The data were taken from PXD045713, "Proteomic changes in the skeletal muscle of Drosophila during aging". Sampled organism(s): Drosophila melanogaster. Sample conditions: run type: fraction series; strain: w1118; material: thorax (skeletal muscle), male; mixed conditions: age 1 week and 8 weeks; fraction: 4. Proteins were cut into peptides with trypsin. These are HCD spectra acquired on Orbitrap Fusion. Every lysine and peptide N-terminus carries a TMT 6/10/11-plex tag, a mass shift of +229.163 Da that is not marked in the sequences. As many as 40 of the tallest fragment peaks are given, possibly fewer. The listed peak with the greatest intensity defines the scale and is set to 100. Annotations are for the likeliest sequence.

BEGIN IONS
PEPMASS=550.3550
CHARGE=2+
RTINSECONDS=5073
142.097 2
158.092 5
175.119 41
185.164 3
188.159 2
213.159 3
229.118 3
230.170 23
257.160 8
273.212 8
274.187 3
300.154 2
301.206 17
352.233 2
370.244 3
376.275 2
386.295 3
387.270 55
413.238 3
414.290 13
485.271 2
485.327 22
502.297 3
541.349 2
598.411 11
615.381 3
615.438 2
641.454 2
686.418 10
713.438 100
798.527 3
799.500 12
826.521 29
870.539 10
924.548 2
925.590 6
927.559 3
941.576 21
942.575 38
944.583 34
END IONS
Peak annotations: [(175.12, "y(1)"), (274.19, "y(2)"), (387.27, "y(3)"), (502.30, "y(4)"), (615.38, "y(5)"), (686.42, "y(6)"), (799.50, "y(7)"), (301.21, "b(1)"), (414.29, "b(2)"), (485.33, "b(3)"), (598.41, "b(4)"), (713.44, "b(5)"), (826.52, "b(6)"), (925.59, "b(7)"), (158.09, "y(1)-17"), (257.16, "y(2)-17"), (370.24, "y(3)-17"), (485.27, "y(4)-17"), (273.21, "a(1)"), (386.30, "a(2)"), (798.53, "a(6)"), (541.35, "p-18(2+)"), (185.16, "int LV-28"), (213.16, "int LV"), (229.12, "int LD"), (300.15, "int ALD"), (413.24, "int LALD"), (230.17, "whole tag")]
Ranked matches:
1) ALALDLVR | almost certain
Modified residues: only the fixed ones | Molecular formula: C47[13C]4H91N12[15N]O13 | Calculated mass: 1098.6964 Da | Precursor error: -0.9 ppm | Share of listed intensity explained: 77% | Bonds covered: 7 of 7 | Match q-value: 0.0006 | Observed mass: 1098.695 Da | Order not shown by the fragments: none